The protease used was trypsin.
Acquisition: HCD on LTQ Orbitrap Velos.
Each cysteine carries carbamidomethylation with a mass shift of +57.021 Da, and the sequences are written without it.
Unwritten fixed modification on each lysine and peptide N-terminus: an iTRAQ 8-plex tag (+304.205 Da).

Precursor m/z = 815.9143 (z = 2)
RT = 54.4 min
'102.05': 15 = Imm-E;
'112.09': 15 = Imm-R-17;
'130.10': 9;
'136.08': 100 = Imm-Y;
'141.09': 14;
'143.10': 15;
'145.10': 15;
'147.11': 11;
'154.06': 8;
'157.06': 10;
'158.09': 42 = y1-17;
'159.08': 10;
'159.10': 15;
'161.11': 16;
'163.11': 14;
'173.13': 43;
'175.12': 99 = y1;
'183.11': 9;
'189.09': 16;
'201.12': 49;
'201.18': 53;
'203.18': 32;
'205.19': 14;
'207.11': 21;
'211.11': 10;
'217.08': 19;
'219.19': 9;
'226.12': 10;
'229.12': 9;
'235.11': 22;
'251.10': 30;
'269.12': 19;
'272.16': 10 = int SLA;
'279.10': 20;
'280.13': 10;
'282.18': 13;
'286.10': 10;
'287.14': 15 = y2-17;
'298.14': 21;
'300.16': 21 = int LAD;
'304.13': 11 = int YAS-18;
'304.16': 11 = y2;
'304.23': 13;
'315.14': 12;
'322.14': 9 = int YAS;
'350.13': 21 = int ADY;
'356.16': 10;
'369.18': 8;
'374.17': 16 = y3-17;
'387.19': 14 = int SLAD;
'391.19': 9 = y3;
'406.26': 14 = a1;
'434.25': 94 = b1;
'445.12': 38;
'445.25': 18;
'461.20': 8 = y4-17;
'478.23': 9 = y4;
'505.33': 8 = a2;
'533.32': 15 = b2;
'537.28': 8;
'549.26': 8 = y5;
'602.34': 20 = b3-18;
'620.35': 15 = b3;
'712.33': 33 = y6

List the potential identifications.
EVSLADYASSER (99%)